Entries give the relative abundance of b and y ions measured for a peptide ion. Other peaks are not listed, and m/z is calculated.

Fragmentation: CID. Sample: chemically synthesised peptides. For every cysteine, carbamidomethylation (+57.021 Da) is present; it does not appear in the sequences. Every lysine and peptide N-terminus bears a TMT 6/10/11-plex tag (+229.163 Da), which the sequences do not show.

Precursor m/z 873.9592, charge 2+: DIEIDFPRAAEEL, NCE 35
344.685 1 <y6++>
345.197 16 <b1>
458.281 7 <b2>
587.324 26 <b3>
608.332 3 <b8++>
643.851 1 <b9++>
679.369 3 <b10++>
688.362 4 <y6>
700.408 9 <b4>
701.864 3 <y12++>
743.891 29 <b11++>
785.415 11 <y7>
808.412 12 <b12++>
815.435 100 <b5>
932.484 92 <y8>
962.503 16 <b6>
1047.510 10 <y9>
1160.595 11 <y10>
1289.637 8 <y11>
1402.721 11 <y12>

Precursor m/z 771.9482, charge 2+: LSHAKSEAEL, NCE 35
332.182 2 <y3>
343.254 7 <b1>
430.286 5 <b2>
461.224 3 <y4>
498.324 14 <b5++>
541.840 9 <b6++>
557.309 1 <y8++>
567.345 9 <b3>
600.825 3 <y9++>
606.361 44 <b7++>
638.382 6 <b4>
641.880 28 <b8++>
706.401 100 <b9++>
905.514 7 <y6>
976.551 11 <y7>
1113.610 8 <y8>
1200.642 13 <y9>

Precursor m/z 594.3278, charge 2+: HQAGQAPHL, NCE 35
269.161 12 <y2>
366.214 35 <y3>
367.229 13 <b1>
376.206 8 <b5++>
411.725 19 <b6++>
437.251 5 <y4>
460.251 4 <b7++>
495.288 7 <b2>
528.780 100 <b8++>
565.309 3 <y5>
566.325 7 <b3>
622.331 4 <y6>
623.346 5 <b4>
693.368 5 <y7>
751.405 26 <b5>
821.426 7 <y8>
822.442 94 <b6>
919.495 5 <b7>

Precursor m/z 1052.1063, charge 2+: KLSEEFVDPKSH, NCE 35
456.261 1 <y6++>
587.428 6 <b1>
600.367 1 <y3>
697.419 91 <y4>
700.512 4 <b2>
703.900 2 <b8++>
787.544 1 <b3>
812.446 4 <y5>
911.515 1 <y6>
916.587 9 <b4>
931.056 11 <b10++>
974.572 17 <b11++>
1187.626 2 <y8>
1192.698 4 <b6>
1291.766 6 <b7>
1403.700 2 <y10>
1406.793 100 <b8>
1516.785 2 <y11>
1948.136 2 <b11>

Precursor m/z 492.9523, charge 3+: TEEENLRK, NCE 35
188.642 2 <y1++>
266.692 2 <y2++>
323.234 11 <y3++>
331.218 6 <b1>
376.276 66 <y1>
380.256 89 <y4++>
444.777 100 <y5++>
460.260 33 <b2>
509.298 37 <y6++>
532.377 4 <y2>
551.291 20 <b7++>
573.819 12 <y7++>
589.303 52 <b3>
718.346 42 <b4>
832.389 18 <b5>
945.473 4 <b6>

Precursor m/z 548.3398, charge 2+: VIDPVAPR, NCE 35
175.119 2 <y1>
272.172 1 <y2>
329.239 5 <b1>
442.277 5 <y4>
539.330 100 <y5>
557.350 91 <b3>
654.357 1 <y6>
753.471 1 <b5>
767.441 3 <y7>
824.508 4 <b6>
921.561 1 <b7>

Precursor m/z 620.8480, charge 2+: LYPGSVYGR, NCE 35
175.119 3 <y1>
232.140 2 <y2>
343.254 46 <b1>
395.204 3 <y3>
449.725 1 <y8++>
494.272 3 <y4>
506.318 65 <b2>
581.304 5 <y5>
603.370 11 <b3>
638.326 6 <y6>
660.392 5 <b4>
735.378 100 <y7>
747.424 15 <b5>
846.492 32 <b6>
898.442 67 <y8>
1009.556 15 <b7>
1066.577 19 <b8>

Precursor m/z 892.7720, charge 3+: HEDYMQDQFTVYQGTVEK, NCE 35
302.697 3 <y3++>
367.229 1 <b1>
376.276 36 <y1>
445.761 6 <y6++>
496.272 1 <b2>
505.318 81 <y2>
517.234 4 <b6++>
527.293 20 <y7++>
574.748 9 <b7++>
576.827 3 <y8++>
604.387 30 <y3>
611.299 4 <b3>
627.351 6 <y9++>
638.777 26 <b8++>
705.434 20 <y4>
712.311 43 <b9++>
762.456 100 <y5>
764.914 9 <y11++>
774.362 14 <b4>
812.369 26 <b11++>
905.402 6 <b5>
951.977 4 <y14++>
957.930 83 <b13++>
986.441 55 <b14++>
1033.461 6 <b6>
1036.965 22 <b15++>
1053.578 54 <y7>
1086.499 52 <b16++>
1148.488 10 <b7>
1151.020 30 <b17++>
1152.646 16 <y8>
1155.543 3 <y17++>
1253.694 10 <y9>
1276.547 7 <b8>
1400.762 1 <y10>
1423.615 6 <b9>
1524.663 3 <b10>
1623.731 7 <b11>
1786.794 1 <b12>